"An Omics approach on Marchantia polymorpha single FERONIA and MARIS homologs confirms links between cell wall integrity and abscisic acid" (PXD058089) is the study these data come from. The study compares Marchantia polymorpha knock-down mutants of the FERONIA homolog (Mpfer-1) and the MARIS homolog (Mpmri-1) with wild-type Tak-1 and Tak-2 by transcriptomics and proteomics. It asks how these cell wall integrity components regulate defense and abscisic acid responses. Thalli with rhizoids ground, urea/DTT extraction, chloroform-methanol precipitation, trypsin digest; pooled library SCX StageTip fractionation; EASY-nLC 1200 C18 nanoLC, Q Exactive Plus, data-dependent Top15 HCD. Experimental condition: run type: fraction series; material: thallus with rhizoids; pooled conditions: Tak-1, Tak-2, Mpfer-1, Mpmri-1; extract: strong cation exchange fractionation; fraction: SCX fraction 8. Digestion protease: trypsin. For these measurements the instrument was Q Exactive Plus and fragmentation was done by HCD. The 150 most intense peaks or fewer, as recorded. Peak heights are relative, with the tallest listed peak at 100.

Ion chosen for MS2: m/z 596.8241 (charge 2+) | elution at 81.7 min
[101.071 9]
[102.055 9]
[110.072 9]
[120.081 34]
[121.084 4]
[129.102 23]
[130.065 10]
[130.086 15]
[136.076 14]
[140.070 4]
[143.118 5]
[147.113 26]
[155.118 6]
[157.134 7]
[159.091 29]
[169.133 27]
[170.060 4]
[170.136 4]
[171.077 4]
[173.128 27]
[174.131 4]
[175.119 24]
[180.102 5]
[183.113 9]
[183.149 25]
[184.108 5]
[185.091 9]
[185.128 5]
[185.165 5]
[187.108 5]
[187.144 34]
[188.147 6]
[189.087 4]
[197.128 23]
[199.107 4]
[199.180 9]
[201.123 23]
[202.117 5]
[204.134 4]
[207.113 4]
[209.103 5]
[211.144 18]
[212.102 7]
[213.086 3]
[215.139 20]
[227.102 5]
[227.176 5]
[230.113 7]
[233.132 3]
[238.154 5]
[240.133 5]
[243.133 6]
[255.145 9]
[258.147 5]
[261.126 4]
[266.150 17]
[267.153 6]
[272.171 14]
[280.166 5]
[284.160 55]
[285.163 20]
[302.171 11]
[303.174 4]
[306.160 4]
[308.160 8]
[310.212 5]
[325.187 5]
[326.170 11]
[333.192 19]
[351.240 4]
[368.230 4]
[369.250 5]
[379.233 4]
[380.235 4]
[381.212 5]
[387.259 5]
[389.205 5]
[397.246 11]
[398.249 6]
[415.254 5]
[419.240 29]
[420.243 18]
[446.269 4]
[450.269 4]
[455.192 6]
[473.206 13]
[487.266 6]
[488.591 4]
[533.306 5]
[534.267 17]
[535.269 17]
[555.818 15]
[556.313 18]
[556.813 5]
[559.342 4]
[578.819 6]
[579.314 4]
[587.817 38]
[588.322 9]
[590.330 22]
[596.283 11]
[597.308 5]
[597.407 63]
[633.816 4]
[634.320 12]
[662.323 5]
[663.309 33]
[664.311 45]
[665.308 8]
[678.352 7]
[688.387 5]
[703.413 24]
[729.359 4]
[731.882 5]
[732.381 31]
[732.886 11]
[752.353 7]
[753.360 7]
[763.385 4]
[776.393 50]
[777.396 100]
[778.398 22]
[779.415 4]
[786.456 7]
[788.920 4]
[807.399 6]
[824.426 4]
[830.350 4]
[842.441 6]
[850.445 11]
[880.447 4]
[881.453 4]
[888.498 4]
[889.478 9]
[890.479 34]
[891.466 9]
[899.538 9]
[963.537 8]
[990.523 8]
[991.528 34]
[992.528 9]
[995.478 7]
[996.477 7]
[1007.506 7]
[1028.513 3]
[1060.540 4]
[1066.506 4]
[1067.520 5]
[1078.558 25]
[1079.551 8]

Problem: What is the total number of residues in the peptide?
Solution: The peptide has 10 residues.

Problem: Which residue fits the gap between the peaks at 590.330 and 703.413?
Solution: Subtraction gives 113.083, which matches the residue mass of leucine or isoleucine (L/I) (113.084).

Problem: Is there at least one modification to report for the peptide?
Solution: Yes. Modification entry: oxidation on M4.

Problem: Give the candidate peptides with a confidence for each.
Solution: QTLM[+15.9949]LGSLWK (prob. 99%)

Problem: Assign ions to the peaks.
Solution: 147.113: y1, 333.192: y2, 533.306: y4, 590.330: y5, 703.413: y6, 850.445: y7, 963.537: y8, 230.113: b2, 129.102: y1-18, 130.086: y1-17, 899.538: y8-64, 212.102: b2-18, 213.086: b2-17, 325.187: b3-18, 326.170: b3-17, 473.206: b4-17, 729.359: b7-18, 842.441: b8-18, 1028.513: b9-18, 101.071: a1, 202.117: a2, 587.817: prec-18(2+), 159.091: W immonium, 588.322: prec-18(2+) 13C

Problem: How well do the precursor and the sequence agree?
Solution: m/z calculated: 596.8234. Resulting error: +1.2 ppm.

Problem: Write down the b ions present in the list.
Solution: b2.

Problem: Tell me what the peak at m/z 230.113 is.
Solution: The ion b2 accounts for m/z 230.113: the first 2 residues (QT), charge 1+.

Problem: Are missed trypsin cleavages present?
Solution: No.